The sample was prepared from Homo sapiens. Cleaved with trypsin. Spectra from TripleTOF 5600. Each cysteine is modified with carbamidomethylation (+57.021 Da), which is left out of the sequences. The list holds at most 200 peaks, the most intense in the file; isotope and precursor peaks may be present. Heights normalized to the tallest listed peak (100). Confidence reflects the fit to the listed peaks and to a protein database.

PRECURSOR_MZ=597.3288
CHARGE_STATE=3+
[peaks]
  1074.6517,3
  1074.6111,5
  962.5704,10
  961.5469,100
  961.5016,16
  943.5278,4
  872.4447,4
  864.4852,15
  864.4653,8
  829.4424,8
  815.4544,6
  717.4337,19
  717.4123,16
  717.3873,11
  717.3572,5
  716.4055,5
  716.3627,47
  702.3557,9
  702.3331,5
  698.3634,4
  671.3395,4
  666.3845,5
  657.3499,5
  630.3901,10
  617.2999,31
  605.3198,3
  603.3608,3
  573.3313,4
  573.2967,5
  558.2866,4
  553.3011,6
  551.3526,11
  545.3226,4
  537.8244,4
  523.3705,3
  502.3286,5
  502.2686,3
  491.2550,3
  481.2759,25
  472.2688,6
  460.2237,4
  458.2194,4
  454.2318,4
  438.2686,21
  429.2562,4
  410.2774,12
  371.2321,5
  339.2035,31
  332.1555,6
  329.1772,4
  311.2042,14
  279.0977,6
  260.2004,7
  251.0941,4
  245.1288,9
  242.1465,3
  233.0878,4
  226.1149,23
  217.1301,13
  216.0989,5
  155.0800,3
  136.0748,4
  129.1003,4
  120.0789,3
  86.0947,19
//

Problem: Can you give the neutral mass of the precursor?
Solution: Mass (neutral) 1788.965 Da, computed as (m/z − 1.00728) × 3.

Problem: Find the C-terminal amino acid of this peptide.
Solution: The residue is lysine (K).

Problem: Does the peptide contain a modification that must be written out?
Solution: None.

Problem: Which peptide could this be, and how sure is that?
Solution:
1) YDPGALVIPFSGALELK: 99%

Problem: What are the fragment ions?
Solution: 86.09 = immonium L/I, 120.08 = immonium F, 136.07 = immonium Y, 216.10 = internal-SGA, 245.13 = internal-PF, 260.20 = y(2), 279.10 = b(2), 339.20 = internal-PGAL, 371.23 = y(3)-H2O, 460.22 = internal-PFSGA, 472.27 = y(9)-H2O(2+), 481.28 = y(9)(2+), 502.33 = y(4), 537.82 = y(10)(2+), 617.30 = b(6), 630.39 = y(6), 698.36 = b(7)-H2O, 716.36 = b(7), 717.41 = y(7), 829.44 = b(8), 864.49 = y(8), 943.53 = y(9)-H2O, 961.55 = y(9), 1074.61 = y(10)

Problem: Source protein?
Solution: Obg-like ATPase 1 (OLA1, Q9NTK5), residues 254 to 270.

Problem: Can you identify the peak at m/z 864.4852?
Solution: m/z 864.4852 = y(8); the last 8 residues (FSGALELK), charge 1+.